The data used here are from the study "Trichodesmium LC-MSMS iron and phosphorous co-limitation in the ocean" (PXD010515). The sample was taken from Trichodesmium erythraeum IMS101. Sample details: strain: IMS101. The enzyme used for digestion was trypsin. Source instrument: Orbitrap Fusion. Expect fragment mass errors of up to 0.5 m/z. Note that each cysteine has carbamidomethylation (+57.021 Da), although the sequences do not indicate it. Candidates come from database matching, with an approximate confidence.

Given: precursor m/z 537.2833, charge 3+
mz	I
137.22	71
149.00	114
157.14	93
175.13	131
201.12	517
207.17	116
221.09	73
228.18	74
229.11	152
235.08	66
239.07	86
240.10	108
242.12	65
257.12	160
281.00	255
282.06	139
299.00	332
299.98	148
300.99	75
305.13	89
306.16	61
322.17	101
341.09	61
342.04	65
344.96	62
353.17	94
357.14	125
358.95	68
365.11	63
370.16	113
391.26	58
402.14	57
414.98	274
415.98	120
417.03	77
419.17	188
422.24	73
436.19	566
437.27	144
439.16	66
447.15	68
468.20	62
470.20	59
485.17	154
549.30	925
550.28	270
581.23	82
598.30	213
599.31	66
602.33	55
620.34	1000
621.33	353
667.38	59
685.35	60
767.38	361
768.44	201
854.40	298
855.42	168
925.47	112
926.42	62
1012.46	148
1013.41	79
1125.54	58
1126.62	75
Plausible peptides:
  DLQQLSASFAINFR - 99%
Modifications: none
Formula: C72H112N20O22
Mass error: +1.3 ppm
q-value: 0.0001
Protein match: SPFH domain, Band 7 family protein (Tery_1873, Q114E5)
Protein's organism: Trichodesmium erythraeum
Precursor neutral mass: 1608.828 Da
Stretches of unproven order: D1-L2
Peak annotations: 157.14 is y1-H2O; 175.13 is y1; 201.12 is a2; 229.11 is b2; 305.13 is y2-NH3; 322.17 is y2; 357.14 is b3; 422.24 is b8(2+); 436.19 is y3; 437.27 is y3 13C; 468.20 is b4-NH3; 485.17 is b4; 549.30 is y4; 550.28 is y4 13C; 581.23 is b5-NH3; 598.30 is b5; 599.31 is b5 13C; 602.33 is y5-H2O; 620.34 is y5; 621.33 is y5 13C; 667.38 is b6-H2O; 685.35 is b6; 767.38 is y6; 768.44 is y6 13C; 854.40 is y7; 855.42 is y7 13C; 925.47 is y8; 926.42 is y8 13C; 1012.46 is y9; 1013.41 is y9 13C; 1125.54 is y10